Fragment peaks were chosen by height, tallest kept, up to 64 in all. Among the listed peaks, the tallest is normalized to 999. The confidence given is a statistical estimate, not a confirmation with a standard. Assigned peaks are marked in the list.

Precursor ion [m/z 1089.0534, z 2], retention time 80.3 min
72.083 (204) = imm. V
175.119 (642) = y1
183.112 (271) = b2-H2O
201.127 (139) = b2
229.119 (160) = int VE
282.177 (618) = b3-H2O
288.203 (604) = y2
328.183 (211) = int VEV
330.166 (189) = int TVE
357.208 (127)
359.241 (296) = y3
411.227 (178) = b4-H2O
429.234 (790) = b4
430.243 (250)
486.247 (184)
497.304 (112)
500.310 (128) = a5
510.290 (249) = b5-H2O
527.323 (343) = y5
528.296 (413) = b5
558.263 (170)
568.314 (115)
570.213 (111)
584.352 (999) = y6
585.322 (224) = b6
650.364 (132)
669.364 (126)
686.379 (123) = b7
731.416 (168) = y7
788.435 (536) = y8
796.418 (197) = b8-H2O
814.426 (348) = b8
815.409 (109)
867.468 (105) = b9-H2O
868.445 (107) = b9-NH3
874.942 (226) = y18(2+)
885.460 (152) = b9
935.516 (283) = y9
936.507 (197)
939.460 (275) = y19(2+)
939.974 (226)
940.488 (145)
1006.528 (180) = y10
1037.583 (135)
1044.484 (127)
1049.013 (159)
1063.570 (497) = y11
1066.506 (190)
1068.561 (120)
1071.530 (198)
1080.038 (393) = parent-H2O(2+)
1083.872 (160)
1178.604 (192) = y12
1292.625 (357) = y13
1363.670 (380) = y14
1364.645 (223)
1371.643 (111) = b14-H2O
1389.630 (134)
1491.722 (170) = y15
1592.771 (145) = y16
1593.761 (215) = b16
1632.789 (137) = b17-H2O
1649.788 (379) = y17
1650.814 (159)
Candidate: VTVEVGTQANDGAFGFGPAAIR
Assignment confidence: very strong, 99%
Other contenders: nothing close
Modifications: none | Chemical formula: C96H149N27O31 | Calculated monoisotopic mass: 2176.0913 Da | Error: +0.4 ppm | Source protein: Halocyanin (hcp5, I3R6L9) | Protein positions: 214-235 | Neutral mass: 2176.092 Da | Order not fixed by the main ion series: V1-T2, P18-A19

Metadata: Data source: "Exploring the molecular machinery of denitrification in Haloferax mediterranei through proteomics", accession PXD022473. The biological material was derived from Haloferax mediterranei ATCC 33500. Digestion was done with trypsin. Method used for fragmentation: CID.